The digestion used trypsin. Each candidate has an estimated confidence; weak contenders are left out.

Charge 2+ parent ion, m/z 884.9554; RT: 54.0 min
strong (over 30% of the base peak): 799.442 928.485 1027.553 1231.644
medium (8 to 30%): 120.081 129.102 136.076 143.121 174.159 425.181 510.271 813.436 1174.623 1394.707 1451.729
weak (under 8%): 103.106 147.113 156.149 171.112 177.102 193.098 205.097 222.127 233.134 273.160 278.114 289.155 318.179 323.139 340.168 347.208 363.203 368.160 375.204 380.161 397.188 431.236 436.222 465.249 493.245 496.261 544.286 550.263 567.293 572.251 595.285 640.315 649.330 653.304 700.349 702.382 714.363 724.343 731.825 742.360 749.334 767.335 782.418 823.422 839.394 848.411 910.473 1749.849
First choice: GIFGYGFVEPSAIQQR
Assignment confidence: almost certain
Modified residues: none
Molecular formula: C82H121N21O23
Mass error: +1.0 ppm
Explained intensity: 74%
Backbone bonds with an ion: 9 of 15
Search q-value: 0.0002
Neutral mass: 1767.896 Da
Stretches of unproven order: G1-I2, P10-I13, Q14-R16
Ions assigned: 431.236 [y(3)], 799.442 [y(7)], 928.485 [y(8)], 1027.553 [y(9)], 1174.623 [y(10)], 1231.644 [y(11)], 1394.707 [y(12)], 1451.729 [y(13)], 171.112 [b(2)], 318.179 [b(3)], 375.204 [b(4)], 595.285 [b(6)], 742.360 [b(7)], 782.418 [y(7)-NH3], 910.473 [y(8)-H2O], 724.343 [b(7)-H2O], 823.422 [b(8)-H2O], 347.208 [a(4)], 567.293 [a(6)], 714.363 [a(7)], 177.102 [int FG-CO], 205.097 [int FG], 278.114 [int GYG], 368.160 [int FGY], 425.181 [int FGYG], 120.081 [immonium F], 136.076 [immonium Y]